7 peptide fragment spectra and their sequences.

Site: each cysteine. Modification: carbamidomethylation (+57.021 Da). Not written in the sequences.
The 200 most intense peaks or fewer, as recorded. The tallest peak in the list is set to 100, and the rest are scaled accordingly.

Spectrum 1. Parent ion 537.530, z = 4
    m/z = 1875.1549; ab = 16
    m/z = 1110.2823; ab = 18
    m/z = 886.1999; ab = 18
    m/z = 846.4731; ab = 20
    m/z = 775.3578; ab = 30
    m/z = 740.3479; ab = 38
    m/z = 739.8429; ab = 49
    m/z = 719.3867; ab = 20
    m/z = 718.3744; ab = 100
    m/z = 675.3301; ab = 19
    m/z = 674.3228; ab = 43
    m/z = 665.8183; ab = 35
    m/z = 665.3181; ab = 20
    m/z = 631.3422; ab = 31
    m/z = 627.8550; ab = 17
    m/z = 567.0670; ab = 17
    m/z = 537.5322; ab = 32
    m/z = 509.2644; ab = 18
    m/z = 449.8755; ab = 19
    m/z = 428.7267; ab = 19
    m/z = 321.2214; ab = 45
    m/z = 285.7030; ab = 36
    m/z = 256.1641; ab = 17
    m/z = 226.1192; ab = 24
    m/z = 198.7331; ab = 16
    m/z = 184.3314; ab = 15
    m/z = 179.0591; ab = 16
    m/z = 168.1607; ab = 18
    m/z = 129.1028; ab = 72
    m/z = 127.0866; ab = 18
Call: DKKLLAMEEENKSLRDDL - very likely
Fragment assignments: 226.1192 b2-H2O, 537.5322 p++++, 631.3422 y5, 665.3181 y11-H2O++, 665.8183 y11-NH3++, 674.3228 y11++, 718.3744 y6, 739.8429 y12++, 740.3479 y12++ M+1, 775.3578 y13++, 846.4731 y7

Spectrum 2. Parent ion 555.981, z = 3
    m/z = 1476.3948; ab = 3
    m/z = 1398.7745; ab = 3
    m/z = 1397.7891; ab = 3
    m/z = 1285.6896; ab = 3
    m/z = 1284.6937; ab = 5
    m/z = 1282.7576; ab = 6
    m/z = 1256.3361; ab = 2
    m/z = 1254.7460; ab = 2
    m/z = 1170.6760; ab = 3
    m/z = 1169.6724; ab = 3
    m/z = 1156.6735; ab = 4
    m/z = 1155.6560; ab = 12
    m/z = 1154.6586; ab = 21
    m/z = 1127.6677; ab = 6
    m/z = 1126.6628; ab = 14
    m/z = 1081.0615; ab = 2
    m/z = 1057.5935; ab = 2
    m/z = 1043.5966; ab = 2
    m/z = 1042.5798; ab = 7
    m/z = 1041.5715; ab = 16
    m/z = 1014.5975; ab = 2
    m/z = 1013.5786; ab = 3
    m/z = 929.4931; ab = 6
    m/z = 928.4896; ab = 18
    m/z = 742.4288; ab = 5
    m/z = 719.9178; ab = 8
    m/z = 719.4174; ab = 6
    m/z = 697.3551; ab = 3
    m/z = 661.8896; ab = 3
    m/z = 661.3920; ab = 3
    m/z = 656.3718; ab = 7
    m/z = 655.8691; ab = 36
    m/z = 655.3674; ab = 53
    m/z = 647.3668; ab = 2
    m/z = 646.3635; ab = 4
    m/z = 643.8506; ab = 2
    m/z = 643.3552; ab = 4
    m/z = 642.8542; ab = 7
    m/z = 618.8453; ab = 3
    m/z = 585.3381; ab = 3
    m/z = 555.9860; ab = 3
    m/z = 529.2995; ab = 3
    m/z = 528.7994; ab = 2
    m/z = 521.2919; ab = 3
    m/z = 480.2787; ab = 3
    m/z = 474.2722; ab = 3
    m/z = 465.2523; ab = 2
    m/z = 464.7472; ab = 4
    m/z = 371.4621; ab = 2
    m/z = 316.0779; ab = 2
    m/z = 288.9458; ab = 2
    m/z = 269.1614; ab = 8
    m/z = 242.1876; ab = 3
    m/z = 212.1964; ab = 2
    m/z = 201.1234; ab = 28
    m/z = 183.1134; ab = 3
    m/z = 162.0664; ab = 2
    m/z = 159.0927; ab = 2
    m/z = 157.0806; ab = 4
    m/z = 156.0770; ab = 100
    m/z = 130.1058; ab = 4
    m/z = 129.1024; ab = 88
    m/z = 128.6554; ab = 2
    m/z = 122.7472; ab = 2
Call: DLKPVRFLEGELIH - very likely
Fragment assignments: 156.0770 y1, 157.0806 y1 M+1, 201.1234 a2, 242.1876 int(LK), 269.1614 y2, 555.9860 p+++, 642.8542 b11++, 643.3552 b11++ M+1, 646.3635 y11-H2O++, 655.3674 y11++, 655.8691 y11++ M+1, 656.3718 y11++ M+2, 697.3551 y6, 719.4174 y12++, 719.9178 y12++ M+1, 742.4288 int(PVRFLE), 1284.6937 b11, 1285.6896 b11 M+1, 1397.7891 b12

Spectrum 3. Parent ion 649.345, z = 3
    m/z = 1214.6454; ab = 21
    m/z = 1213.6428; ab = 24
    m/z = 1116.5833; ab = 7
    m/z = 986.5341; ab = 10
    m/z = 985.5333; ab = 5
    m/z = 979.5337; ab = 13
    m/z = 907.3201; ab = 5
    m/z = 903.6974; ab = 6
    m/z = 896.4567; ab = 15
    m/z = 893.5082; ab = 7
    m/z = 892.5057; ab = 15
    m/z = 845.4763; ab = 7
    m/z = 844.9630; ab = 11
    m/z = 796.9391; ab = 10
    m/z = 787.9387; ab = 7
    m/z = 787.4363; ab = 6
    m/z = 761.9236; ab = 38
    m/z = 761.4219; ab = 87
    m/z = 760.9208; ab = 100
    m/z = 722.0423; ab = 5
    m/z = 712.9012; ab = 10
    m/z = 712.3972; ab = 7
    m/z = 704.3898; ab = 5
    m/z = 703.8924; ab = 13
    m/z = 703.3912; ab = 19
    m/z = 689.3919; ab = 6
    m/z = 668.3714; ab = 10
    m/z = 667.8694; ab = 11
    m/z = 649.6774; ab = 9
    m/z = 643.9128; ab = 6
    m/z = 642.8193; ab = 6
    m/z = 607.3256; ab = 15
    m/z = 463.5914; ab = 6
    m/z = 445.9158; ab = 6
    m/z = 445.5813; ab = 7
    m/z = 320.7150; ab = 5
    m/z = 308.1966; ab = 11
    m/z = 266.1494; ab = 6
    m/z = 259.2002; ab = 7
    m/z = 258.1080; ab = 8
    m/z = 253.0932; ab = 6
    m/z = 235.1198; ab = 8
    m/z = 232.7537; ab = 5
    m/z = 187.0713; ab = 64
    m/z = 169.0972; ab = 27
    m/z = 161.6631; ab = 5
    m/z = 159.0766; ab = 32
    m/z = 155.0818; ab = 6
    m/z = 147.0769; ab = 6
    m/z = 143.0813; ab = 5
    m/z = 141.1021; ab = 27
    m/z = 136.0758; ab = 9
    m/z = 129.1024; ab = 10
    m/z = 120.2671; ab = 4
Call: DAAPAPPLPHSPNRPLQAP - very likely
Fragment assignments: 143.0813 int(AA), 159.0766 a2, 169.0972 y2-H2O, 187.0713 b2, 235.1198 int(PH), 258.1080 b3, 266.1494 int(PAP), 308.1966 int(PPL), 607.3256 y11++, 703.3912 y13-H2O++, 703.8924 y13-H2O++ M+1, 704.3898 y13-H2O++ M+2, 712.3972 y13++, 712.9012 y13++ M+1, 760.9208 y14++, 761.4219 y14++ M+1, 761.9236 y14++ M+2, 787.4363 y15-H2O++, 787.9387 y15-H2O++ M+1, 844.9630 y16++, 892.5057 y8, 893.5082 y8 M+1, 979.5337 y9, 1116.5833 y10, 1213.6428 y11, 1214.6454 y11 M+1

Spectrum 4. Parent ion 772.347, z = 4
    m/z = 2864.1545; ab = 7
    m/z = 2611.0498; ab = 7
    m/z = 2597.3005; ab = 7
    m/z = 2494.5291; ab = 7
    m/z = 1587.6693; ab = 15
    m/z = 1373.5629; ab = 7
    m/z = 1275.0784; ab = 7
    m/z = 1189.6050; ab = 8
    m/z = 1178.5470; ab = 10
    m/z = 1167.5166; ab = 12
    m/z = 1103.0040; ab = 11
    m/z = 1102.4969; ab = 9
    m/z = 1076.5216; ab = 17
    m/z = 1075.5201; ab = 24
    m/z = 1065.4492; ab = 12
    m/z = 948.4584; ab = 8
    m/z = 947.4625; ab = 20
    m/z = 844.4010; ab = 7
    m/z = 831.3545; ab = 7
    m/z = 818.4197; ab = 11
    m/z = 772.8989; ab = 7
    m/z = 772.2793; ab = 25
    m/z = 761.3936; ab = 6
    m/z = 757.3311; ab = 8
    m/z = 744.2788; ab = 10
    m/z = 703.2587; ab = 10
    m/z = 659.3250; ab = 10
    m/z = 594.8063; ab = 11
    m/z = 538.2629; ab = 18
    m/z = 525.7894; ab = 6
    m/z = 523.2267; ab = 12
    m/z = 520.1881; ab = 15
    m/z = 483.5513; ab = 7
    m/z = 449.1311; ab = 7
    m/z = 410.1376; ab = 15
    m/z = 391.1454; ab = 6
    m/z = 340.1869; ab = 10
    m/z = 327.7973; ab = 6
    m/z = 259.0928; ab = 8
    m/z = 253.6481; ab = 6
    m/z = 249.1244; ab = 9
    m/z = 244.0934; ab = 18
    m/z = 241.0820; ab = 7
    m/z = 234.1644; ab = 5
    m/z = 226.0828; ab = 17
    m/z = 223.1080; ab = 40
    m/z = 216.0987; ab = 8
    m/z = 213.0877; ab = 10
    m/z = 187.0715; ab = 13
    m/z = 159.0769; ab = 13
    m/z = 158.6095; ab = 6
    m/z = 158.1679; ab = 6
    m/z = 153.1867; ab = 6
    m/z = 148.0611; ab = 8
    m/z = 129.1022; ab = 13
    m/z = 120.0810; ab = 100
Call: DASLRQFEQLEEAAKDCPDETNQSTFG - very likely
Fragment assignments: 120.0810 imm F, 159.0769 a2, 187.0715 b2, 213.0877 int(PD), 216.0987 int(TN), 223.1080 y2, 241.0820 int(EE-H2O), 249.1244 int(TF), 259.0928 int(EE), 538.2629 b9++, 594.8063 b10++, 659.3250 b11++, 818.4197 b7, 947.4625 b8, 948.4584 b8 M+1, 1075.5201 b9, 1076.5216 b9 M+1, 1102.4969 b19++, 1103.0040 b19++ M+1

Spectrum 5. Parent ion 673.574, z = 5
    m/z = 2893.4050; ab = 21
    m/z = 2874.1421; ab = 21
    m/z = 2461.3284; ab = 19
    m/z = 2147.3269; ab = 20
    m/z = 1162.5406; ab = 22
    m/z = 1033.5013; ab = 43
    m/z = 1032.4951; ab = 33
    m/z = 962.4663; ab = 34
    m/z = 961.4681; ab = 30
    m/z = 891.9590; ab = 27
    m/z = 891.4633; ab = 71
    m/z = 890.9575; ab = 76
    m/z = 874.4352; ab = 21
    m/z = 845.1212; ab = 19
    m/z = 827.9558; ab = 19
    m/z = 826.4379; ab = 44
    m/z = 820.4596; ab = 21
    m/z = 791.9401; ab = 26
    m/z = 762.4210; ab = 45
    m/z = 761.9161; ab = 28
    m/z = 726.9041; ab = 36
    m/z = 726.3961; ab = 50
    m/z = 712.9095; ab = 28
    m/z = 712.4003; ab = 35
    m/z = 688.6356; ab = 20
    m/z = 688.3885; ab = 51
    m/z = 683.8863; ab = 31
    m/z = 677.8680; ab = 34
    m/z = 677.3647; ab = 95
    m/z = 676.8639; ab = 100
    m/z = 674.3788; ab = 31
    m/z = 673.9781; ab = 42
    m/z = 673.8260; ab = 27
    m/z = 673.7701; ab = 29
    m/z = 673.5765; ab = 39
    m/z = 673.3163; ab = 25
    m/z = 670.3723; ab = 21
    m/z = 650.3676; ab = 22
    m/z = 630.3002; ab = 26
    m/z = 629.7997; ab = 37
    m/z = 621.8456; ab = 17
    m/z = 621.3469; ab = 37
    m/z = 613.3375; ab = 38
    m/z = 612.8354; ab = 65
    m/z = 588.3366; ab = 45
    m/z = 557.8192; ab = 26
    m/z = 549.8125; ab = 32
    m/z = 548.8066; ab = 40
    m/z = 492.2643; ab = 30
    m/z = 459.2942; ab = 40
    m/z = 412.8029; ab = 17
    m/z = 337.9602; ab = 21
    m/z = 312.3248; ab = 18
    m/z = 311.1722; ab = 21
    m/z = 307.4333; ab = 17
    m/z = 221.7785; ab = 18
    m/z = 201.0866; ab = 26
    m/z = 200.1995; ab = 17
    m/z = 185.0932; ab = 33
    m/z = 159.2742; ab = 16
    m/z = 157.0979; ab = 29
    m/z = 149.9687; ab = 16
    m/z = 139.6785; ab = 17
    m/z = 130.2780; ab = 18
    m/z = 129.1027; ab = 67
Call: DGQRRAWLLQQVAEELQAKKSNLIEAKGIA - very likely
Fragment assignments: 459.2942 y5, 492.2643 b8++, 548.8066 b9++, 588.3366 y6, 612.8354 b10++, 613.3375 b10++ M+1, 673.5765 p^5, 676.8639 b11++, 677.3647 b11++ M+1, 677.8680 b11++ M+2, 726.3961 b12++, 726.9041 b12++ M+1, 761.9161 b13++, 762.4210 b13++ M+1, 826.4379 b14++, 890.9575 b15++, 891.4633 b15++ M+1, 891.9590 b15++ M+2

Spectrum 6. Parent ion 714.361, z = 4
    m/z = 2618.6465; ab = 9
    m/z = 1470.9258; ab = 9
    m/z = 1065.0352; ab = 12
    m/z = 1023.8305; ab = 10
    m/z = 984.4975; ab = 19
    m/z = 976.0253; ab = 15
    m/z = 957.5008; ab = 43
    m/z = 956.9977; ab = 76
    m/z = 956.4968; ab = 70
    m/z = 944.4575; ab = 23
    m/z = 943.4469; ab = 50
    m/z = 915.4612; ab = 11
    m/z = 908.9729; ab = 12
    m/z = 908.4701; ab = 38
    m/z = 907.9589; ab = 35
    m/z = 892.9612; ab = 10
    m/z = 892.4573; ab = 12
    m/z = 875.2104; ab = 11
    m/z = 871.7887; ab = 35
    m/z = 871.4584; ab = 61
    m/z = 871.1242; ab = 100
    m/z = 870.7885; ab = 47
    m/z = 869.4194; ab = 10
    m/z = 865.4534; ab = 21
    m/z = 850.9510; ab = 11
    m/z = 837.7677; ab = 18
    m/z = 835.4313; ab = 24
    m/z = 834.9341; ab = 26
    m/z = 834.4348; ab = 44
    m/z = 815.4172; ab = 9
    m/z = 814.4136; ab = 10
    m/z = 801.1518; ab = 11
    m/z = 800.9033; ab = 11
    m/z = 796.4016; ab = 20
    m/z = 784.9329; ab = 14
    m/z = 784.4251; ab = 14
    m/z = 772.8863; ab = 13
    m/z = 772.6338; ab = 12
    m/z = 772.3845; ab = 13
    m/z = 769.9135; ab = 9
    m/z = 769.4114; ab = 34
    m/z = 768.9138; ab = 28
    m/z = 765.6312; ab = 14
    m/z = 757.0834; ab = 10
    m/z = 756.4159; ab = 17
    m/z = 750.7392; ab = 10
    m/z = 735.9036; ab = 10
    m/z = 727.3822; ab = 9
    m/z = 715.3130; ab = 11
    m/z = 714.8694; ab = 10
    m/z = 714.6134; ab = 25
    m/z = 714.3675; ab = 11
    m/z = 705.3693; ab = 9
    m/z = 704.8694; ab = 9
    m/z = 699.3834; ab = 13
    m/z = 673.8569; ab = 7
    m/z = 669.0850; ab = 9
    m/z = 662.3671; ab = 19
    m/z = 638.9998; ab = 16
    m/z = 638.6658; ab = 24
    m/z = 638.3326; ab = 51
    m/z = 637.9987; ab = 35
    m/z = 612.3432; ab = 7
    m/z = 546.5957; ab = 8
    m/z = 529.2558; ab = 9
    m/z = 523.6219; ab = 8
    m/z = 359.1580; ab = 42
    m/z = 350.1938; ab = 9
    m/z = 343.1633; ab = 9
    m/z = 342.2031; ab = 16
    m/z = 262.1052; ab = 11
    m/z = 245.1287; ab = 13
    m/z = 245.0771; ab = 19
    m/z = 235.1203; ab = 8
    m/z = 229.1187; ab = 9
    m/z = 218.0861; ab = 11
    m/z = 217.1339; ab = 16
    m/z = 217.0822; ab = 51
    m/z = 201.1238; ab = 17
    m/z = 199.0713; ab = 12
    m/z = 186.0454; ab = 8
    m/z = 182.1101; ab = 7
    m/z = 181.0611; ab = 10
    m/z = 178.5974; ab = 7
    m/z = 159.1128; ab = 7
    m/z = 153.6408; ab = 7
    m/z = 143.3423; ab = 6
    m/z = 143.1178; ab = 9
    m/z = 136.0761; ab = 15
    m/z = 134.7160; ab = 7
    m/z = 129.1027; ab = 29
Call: DEGGRVLSEPFMKLPSRRELPDYY - very likely
Fragment assignments: 136.0761 imm Y, 217.0822 a2, 218.0861 a2 M+1, 245.0771 b2, 637.9987 y15+++, 638.3326 y15+++ M+1, 638.6658 y15+++ M+2, 638.9998 y15+++ M+3, 699.3834 a7, 704.8694 y11++, 705.3693 y11++ M+1, 727.3822 b7, 768.9138 y12++, 769.4114 y12++ M+1, 769.9135 y12++ M+2, 796.4016 b8-H2O, 814.4136 b8, 815.4172 b8 M+1, 834.4348 y13++, 834.9341 y13++ M+1, 835.4313 y13++ M+2, 870.7885 y22+++, 871.1242 y22+++ M+1, 871.4584 y22+++ M+2, 871.7887 y22+++ M+3, 907.9589 y14++, 915.4612 a9, 943.4469 b9, 944.4575 b9 M+1, 956.4968 y15++, 956.9977 y15++ M+1, 957.5008 y15++ M+2

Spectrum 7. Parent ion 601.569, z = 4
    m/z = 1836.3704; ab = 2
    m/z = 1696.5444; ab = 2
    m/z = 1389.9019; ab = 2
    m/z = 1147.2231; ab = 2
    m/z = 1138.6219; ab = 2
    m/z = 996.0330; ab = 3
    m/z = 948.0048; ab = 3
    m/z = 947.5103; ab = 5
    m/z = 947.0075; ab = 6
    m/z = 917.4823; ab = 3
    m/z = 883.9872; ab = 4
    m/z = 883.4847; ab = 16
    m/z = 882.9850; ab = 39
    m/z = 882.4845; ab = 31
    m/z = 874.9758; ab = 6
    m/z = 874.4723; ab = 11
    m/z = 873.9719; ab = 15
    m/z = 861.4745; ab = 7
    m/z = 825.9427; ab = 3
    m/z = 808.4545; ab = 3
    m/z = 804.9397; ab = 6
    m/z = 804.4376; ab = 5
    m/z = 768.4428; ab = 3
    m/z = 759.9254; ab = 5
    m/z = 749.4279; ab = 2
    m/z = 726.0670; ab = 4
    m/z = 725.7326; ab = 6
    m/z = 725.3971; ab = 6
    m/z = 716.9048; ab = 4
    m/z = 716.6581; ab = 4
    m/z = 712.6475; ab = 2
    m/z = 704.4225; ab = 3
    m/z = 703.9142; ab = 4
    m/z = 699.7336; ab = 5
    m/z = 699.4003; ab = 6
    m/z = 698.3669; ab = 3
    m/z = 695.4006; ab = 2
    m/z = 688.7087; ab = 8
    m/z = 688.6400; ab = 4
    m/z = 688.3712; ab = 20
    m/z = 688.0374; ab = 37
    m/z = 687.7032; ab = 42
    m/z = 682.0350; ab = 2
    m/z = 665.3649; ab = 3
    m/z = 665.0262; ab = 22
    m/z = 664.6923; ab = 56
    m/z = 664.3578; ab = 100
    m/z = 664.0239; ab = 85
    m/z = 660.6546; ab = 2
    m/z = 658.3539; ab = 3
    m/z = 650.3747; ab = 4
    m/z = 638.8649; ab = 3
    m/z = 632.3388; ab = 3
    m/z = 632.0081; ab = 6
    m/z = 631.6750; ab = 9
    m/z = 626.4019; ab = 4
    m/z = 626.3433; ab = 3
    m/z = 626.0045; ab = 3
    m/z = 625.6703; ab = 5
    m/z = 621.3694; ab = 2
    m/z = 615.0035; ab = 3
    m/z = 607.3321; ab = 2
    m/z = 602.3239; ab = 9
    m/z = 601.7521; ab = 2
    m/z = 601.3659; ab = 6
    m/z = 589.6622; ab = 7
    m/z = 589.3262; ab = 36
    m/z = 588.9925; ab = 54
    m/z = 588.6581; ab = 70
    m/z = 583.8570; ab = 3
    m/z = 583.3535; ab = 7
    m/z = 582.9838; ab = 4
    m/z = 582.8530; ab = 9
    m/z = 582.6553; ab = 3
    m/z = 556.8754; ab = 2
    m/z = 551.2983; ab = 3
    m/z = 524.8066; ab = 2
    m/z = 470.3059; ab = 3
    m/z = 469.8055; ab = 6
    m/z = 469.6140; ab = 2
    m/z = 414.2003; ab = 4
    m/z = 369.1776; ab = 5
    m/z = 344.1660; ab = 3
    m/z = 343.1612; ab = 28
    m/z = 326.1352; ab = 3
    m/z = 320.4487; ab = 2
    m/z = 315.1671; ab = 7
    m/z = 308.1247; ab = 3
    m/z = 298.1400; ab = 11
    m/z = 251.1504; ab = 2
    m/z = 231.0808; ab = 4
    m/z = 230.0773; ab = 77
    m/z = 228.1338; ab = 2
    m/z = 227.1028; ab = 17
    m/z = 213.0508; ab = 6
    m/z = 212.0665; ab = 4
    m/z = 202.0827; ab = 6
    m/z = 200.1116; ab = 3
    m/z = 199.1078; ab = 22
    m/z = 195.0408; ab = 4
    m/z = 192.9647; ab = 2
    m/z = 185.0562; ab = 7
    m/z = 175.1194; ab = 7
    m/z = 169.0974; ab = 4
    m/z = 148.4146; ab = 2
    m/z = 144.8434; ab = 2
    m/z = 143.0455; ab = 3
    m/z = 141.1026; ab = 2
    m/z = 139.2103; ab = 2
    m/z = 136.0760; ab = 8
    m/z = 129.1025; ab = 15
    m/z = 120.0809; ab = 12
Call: DNLAPEPMELEPERRPALAVR - near certain
Fragment assignments: 141.1026 int(AP-CO), 169.0974 int(AP), 175.1194 y1, 199.1078 int(PE-CO), 200.1116 int(PE-CO) M+1, 202.0827 a2, 212.0665 b2-H2O, 213.0508 b2-NH3, 227.1028 int(PE), 228.1338 int(NL), 230.0773 b2, 231.0808 b2 M+1, 298.1400 int(APE), 315.1671 a3, 326.1352 b3-NH3, 343.1612 b3, 344.1660 b3 M+1, 414.2003 b4, 469.6140 y12+++, 469.8055 y8++, 470.3059 y8++ M+1, 582.8530 y10++, 583.3535 y10++ M+1, 583.8570 y10++ M+2, 588.6581 y15+++, 588.9925 y15+++ M+1, 589.3262 y15+++ M+2, 589.6622 y15+++ M+3, 626.4019 y6, 631.6750 y16+++, 632.0081 y16+++ M+1, 632.3388 y16+++ M+2, 638.8649 y11-NH3++, 664.0239 y17+++, 664.3578 y17+++ M+1, 664.6923 y17+++ M+2, 665.0262 y17+++ M+3, 687.7032 y18+++, 688.0374 y18+++ M+1, 688.3712 y18+++ M+2, 688.7087 y18+++ M+3, 695.4006 y12-NH3++, 703.9142 y12++, 725.3971 y19+++, 725.7326 y19+++ M+1, 726.0670 y19+++ M+2, 759.9254 y13-NH3++, 768.4428 y13++, 873.9719 y15-NH3++, 874.4723 y15-NH3++ M+1, 874.9758 y15-NH3++ M+2, 882.4845 y15++, 882.9850 y15++ M+1, 883.4847 y15++ M+2, 883.9872 y15++ M+3, 947.0075 y16++, 947.5103 y16++ M+1, 948.0048 y16++ M+2

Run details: Sample organism: Trichoplusia ni. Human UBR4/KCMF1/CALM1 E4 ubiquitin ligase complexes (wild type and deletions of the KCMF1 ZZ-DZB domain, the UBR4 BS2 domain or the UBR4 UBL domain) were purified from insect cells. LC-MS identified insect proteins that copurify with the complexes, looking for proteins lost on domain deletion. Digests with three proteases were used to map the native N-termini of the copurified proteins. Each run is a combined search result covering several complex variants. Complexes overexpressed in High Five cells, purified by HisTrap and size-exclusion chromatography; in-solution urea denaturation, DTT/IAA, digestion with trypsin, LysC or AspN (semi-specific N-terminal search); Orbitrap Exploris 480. The sample: strain: High Five cells; material: purified recombinant human UBR4/KCMF1/CALM1 complex with copurified insect proteins; extract: HisTrap affinity and size-exclusion purification. Cleaved with Asp-N. Run on Orbitrap Exploris 480, fragmented with HCD.